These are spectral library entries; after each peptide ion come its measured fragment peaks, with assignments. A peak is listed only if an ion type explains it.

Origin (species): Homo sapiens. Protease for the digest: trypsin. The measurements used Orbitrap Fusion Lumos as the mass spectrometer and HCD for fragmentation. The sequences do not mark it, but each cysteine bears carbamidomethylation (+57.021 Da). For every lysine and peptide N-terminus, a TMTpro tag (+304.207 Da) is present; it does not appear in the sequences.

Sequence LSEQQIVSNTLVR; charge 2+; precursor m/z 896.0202
175.119 (rel. int. 38) <y1>
305.214 (rel. int. 22) <whole tag>
390.304 (rel. int. 28) <a1>
418.299 (rel. int. 56) <b1>
505.331 (rel. int. 17) <b2>
634.374 (rel. int. 20) <b3>
689.395 (rel. int. 19) <y6>
762.432 (rel. int. 16) <b4>
788.462 (rel. int. 28) <y7>
887.015 (rel. int. 21) <prec-H2O²⁺>
887.508 (rel. int. 28) <prec-NH3²⁺>
890.490 (rel. int. 34) <b5>
901.548 (rel. int. 17) <y8>
1003.575 (rel. int. 20) <b6>
1029.605 (rel. int. 20) <y9>
1102.643 (rel. int. 28) <b7>
1157.662 (rel. int. 43) <y10>
1373.736 (rel. int. 100) <y12>
Estimated probability: 0.99

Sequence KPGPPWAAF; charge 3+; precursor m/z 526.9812
120.081 (rel. int. 14) <imm. F>
166.086 (rel. int. 24) <y1>
237.123 (rel. int. 12) <y2>
284.139 (rel. int. 3) <int PW>
369.262 (rel. int. 26) <b1²⁺>
446.299 (rel. int. 100) <b3²⁺>
494.826 (rel. int. 5) <b4²⁺>
636.392 (rel. int. 23) <b6²⁺>
671.910 (rel. int. 15) <b7²⁺>
737.517 (rel. int. 10) <b1>
Estimated probability: 0.99